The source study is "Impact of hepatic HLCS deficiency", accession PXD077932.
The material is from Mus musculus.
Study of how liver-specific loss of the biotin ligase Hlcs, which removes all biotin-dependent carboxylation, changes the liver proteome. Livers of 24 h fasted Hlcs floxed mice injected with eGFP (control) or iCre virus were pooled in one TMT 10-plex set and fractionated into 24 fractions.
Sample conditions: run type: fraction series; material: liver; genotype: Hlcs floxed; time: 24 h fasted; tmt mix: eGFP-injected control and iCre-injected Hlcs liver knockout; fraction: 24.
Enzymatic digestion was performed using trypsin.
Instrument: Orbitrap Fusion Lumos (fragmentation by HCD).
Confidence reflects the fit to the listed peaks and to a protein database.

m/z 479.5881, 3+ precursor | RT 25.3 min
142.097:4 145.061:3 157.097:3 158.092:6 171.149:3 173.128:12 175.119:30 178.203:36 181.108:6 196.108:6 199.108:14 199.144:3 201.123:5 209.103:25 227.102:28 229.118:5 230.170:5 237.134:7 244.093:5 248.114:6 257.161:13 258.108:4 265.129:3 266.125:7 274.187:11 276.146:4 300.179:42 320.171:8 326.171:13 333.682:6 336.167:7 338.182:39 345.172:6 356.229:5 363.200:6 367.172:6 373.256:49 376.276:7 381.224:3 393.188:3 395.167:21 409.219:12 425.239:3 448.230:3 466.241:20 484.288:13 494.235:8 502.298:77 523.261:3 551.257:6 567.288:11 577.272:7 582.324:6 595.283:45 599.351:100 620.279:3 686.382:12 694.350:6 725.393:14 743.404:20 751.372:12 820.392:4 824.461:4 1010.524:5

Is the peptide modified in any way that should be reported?
Modifications to report: none.

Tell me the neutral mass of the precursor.
Subtract 1.00728 from the m/z and multiply the result by 3: 1435.742 Da.

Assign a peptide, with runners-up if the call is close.
1) TVHAGEVGSPEVVR - almost certain

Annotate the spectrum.
  175.119 y1
  274.187 y2
  373.256 y3
  502.298 y4
  599.351 y5
  300.179 y5^2
  686.382 y6
  743.404 y7
  201.123 b2
  338.182 b3
  409.219 b4
  466.241 b5
  595.283 b6
  694.350 b7
  751.372 b8
  158.092 y1-NH3
  257.161 y2-NH3
  356.229 y3-NH3
  484.288 y4-H2O
  582.324 y5-NH3
  725.393 y7-H2O
  363.200 y7-H2O^2
  824.461 y8-H2O
  1010.524 y10-H2O
  320.171 b3-H2O
  196.108 b4-H2O^2
  448.230 b5-H2O
  577.272 b6-H2O
  820.392 b9-H2O
  173.128 a2
  381.224 a4
  567.288 a6
  145.061 internal GS
  157.097 internal VG
  171.149 internal VV-CO
  181.108 internal HA-CO
  199.108 internal PE-CO
  199.144 internal VV
  209.103 internal HA
  227.102 internal PE
  229.118 internal EV
  237.134 internal VH
  258.108 internal AGE
  266.125 internal HAG
  326.171 internal PEV
  395.167 internal HAGE
  425.239 internal PEVV

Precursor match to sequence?
Theoretical m/z = 479.5879, thus error = +0.4 ppm.